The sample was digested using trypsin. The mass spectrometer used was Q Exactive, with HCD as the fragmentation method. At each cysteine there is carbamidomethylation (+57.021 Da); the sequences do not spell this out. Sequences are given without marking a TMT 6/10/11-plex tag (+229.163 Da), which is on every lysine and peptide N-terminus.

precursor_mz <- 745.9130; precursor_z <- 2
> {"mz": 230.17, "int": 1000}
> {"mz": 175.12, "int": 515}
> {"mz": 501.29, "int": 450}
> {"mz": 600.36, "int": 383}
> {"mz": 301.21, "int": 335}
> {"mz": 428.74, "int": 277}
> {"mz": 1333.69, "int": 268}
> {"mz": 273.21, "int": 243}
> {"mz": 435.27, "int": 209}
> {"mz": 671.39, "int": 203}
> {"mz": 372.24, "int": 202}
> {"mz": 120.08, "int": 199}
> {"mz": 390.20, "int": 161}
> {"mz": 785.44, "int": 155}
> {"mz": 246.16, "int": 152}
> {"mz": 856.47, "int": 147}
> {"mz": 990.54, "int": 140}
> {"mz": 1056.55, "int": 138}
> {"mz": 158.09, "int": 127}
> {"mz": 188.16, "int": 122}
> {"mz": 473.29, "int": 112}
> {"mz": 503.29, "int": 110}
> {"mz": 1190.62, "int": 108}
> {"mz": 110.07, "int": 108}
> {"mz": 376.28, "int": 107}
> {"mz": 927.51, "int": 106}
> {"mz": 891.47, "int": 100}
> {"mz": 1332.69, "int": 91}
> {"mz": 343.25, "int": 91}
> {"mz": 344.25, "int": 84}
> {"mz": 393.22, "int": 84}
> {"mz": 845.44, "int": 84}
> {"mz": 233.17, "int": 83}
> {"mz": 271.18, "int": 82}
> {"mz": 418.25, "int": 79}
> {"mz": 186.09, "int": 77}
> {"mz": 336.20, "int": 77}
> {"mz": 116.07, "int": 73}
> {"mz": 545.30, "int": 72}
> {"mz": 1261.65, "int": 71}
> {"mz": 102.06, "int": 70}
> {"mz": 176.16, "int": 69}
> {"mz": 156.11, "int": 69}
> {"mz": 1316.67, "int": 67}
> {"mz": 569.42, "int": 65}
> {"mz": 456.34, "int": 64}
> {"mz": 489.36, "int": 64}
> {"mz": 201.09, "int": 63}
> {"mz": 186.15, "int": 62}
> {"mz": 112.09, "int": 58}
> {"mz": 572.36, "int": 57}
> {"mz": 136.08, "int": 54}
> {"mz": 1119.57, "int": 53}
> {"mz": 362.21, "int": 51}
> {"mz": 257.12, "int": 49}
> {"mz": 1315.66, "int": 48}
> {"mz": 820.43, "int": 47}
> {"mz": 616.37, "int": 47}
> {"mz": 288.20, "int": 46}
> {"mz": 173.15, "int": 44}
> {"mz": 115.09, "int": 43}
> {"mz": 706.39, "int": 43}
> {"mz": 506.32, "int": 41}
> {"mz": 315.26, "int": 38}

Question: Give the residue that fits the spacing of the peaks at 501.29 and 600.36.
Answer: They sit 99.07 apart, and that matches valine (V) (residue mass 99.07).

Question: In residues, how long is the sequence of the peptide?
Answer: The peptide is 12 residues long.

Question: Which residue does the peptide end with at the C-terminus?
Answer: Arginine, i.e. R.

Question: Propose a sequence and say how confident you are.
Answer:
* AAEVANAAEFIR | secure

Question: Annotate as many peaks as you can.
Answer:
mz,ion
102.06,imm E
112.09,imm R-NH3
120.08,imm F
158.09,y(1)-NH3
175.12,y(1)
186.09,int AN
201.09,int AE
230.17,cleaved tag
257.12,int ANA
271.18,y(2)-NH3
273.21,a(1)
288.20,y(2)
301.21,b(1)
344.25,a(2)
372.24,b(2)
390.20,int EFI
418.25,y(3)-NH3
435.27,y(3)
473.29,a(3)
501.29,b(3)
572.36,a(4)
600.36,b(4)
671.39,b(5)
706.39,y(6)
785.44,b(6)
820.43,y(7)
856.47,b(7)
891.47,y(8)
927.51,b(8)
990.54,y(9)
1056.55,b(9)
1119.57,y(10)
1190.62,y(11)

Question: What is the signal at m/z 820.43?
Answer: mz=820.43; ion=y(7); description=the last 7 residues (NAAEFIR), charge 1+

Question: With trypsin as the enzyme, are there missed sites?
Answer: No site was missed.

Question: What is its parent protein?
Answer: ATP-binding cassette sub-family B member 10, mitochondrial (Abcb10, Q9JI39), residues 571 to 582.

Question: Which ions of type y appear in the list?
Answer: y1, y2, y3, y6, y7, y8, y9, y10 and y11.